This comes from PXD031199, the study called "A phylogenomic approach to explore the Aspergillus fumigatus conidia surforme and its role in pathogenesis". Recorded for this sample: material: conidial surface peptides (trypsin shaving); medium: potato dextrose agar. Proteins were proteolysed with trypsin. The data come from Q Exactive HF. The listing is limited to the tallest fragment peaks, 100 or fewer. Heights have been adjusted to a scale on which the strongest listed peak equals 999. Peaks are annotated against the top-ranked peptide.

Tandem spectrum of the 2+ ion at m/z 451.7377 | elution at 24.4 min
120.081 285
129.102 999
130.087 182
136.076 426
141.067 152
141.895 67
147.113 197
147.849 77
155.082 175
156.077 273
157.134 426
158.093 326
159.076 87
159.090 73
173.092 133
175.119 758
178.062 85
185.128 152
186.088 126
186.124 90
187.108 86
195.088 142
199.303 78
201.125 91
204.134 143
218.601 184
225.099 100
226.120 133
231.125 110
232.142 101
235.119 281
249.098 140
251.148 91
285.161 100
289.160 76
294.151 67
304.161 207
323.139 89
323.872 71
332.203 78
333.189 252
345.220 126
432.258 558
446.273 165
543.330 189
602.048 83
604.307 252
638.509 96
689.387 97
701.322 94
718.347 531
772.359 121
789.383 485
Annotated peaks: 175.12 [y1], 432.26 [y4], 718.35 [y7], 789.38 [y8], 157.13 [a2], 158.09 [y1-NH3], 604.31 [y6], 185.13 [b2], 345.22 [y3], 772.36 [y8-NH3], 232.14 [y2], 701.32 [y7-NH3]
Best candidate: IANGDSLGR (very strong, 99%)
PTMs: none; Chemical formula: C36H63N13O14; Precursor error: -1.0 ppm; Explained intensity: 37%; Measured neutral mass: 901.461 Da; Specificity: one end was not made by the enzyme; Order not fixed by the main ion series: G4-D5